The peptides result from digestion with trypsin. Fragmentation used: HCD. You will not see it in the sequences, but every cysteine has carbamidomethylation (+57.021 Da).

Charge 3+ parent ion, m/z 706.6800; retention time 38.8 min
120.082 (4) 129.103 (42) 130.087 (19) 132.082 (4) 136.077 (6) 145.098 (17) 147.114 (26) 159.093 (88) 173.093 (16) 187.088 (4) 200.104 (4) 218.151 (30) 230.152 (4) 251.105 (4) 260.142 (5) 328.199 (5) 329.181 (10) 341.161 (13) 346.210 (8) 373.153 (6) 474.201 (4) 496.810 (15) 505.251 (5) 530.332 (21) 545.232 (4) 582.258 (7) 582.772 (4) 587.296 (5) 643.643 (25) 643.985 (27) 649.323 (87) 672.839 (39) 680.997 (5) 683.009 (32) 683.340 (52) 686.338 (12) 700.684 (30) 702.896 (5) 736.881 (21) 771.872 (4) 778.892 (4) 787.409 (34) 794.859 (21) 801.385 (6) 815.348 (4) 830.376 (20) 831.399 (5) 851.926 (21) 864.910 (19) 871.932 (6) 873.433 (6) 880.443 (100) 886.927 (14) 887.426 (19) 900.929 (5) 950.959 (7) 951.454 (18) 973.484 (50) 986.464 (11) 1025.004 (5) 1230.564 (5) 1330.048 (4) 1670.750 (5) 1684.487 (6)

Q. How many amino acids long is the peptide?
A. Residues: 19.

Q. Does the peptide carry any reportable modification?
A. No modification to report.

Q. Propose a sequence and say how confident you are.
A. ATWGETKGPEREMDAIQAK
Conf.: fairly high, 90%
Other possibilities: -

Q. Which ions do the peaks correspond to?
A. y16(2+) = 880.443 | imm(W) = 159.093 | y17(3+) = 649.323 | y18(3+) iso1 = 683.340 | y17(2+) = 973.484 | y1-18 = 129.103 | y12(2+) = 672.839 | y14(2+) = 787.409 | y18(3+) = 683.009 | precursor-18(3+) = 700.684 | y2 = 218.151 | y1 = 147.114 | b14(2+) = 794.859 | y5 = 530.332 | y13(2+) = 736.881 | y15(2+) = 851.926 | b15(2+) = 830.376 | y8-18 = 887.426 | y1-17 = 130.087 | a2 = 145.098 | b2 = 173.093 | b16(2+) = 886.927 | b3-18 = 341.161 | b18(2+) = 986.464 | y3-17 = 329.181 | y3 = 346.210 | b17(2+) = 950.959 | y16-17(2+) = 871.932 | internal WGE = 373.153 | b8 = 831.399 | y3-18 = 328.199 | y10-17(2+) = 587.296 | y14-17(2+) = 778.892 | b5 = 545.232 | internal TWGE = 474.201 | internal QA = 200.104 | y4(2+) = 230.152